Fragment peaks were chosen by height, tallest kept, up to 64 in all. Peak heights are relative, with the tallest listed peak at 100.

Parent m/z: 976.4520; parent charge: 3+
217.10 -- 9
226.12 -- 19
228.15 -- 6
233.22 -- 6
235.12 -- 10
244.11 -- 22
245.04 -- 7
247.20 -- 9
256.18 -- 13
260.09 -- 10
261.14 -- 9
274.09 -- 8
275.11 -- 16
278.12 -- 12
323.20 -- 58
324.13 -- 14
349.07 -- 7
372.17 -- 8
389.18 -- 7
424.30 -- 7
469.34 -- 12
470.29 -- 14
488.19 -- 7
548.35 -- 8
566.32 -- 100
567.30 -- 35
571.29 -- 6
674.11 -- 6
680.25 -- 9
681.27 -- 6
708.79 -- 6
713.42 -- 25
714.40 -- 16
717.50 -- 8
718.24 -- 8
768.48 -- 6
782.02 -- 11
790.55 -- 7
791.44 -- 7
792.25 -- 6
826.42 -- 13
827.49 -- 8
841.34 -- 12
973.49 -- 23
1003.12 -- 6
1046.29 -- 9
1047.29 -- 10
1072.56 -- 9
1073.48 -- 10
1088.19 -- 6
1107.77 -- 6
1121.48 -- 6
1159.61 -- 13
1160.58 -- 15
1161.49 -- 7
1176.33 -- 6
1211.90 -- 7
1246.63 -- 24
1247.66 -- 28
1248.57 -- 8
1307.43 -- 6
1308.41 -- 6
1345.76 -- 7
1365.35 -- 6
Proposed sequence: C[Carbamidomethyl]GGDC[Carbamidomethyl]KPC[Carbamidomethyl]IC[Carbamidomethyl]TGSEVSSVFIFPPKPK, very likely
Precursor error: -4.9 ppm; Share of listed intensity explained: 45%
Ions assigned: y2 +PK = 244.11; y3 +K = 372.17; y4 +P = 469.34; y4++ = 235.12; y5 +P = 566.32; y6 +F = 713.42; y7 +I = 826.42; y8 +F = 973.49; y9 +V = 1072.56; y10 +S = 1159.61; y11 +S = 1246.63; y12 +V = 1345.76; b3 +C[Carbamidomethyl]GG = 275.11; b15++ = 841.34; y2-H2O = 226.12; y5-H2O = 548.35; y5 isotope = 567.30; y7 isotope = 827.49

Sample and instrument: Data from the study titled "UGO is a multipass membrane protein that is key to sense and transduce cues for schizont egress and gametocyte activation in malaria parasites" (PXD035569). The specimen is from Plasmodium berghei ANKA. Experimental condition: strain: ANKA; material: purified gametocytes; extract: co-immunoprecipitation, on-bead trypsin digest. Enzymatic digestion was performed using trypsin. The mass spectrometer used for acquisition was Orbitrap Fusion Lumos. MS2 resolution: low (0.5 m/z tolerance).